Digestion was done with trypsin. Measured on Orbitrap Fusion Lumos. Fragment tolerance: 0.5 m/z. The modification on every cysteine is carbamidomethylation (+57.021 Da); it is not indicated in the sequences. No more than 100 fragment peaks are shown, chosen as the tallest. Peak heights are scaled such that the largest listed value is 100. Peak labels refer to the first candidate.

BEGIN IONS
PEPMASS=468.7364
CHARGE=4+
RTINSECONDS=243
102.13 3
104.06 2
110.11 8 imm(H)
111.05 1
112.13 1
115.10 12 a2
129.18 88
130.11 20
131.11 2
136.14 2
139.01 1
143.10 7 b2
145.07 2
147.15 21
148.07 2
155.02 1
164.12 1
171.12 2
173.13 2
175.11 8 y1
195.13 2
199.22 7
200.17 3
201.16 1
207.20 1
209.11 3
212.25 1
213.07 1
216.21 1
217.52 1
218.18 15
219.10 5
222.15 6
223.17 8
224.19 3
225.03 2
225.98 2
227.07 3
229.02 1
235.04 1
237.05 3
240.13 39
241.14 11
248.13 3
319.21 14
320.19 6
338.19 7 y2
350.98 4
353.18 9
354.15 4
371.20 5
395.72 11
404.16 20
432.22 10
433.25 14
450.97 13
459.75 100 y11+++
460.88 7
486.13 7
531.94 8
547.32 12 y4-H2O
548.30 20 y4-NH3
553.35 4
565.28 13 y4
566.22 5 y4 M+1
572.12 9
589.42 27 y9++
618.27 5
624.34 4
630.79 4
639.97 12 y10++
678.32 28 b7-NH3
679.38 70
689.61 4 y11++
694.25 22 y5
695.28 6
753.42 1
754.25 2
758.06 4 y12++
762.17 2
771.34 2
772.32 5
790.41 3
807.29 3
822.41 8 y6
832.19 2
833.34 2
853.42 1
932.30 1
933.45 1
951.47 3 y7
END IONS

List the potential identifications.
AATNHVTPEEKEQVYR
Estimated confidence: 99%

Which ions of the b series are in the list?
b2.

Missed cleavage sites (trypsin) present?
It contains 1, located after K11.

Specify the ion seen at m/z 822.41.
What appears at m/z 822.41 is y6, namely the last 6 residues (KEQVYR), charge 1+.

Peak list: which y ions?
y1, y2, y4, y5, y6, y7, y9, y10, y11 and y12.